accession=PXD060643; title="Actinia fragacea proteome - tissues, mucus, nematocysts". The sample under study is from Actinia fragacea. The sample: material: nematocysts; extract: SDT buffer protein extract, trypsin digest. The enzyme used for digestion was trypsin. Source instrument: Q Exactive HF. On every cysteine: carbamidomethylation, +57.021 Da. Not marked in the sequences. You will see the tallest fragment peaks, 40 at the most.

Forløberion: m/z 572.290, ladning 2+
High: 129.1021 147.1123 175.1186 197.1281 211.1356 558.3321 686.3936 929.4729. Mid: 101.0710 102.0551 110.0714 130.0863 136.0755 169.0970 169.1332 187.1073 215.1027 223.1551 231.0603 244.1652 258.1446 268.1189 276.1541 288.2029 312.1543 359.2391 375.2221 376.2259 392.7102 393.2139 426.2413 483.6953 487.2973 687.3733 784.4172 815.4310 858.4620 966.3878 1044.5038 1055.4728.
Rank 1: VDNEQAQAIR - very strong, 99%
Modified residues: none | Chemical formula: C46H78N16O18 | Explained intensity: 36% | Cleavages seen: 9 of 9 | Observed mass: 1142.565 Da | Order not fixed by the main ion series: none
Assignments: 175.1186 y1; 288.2029 y2; 359.2391 y3; 487.2973 y4; 558.3321 y5; 686.3936 y6; 815.4310 y7; 929.4729 y8; 1044.5038 y9; 215.1027 b2; 187.1073 a2; 101.0710 Imm-Q; 102.0551 Imm-E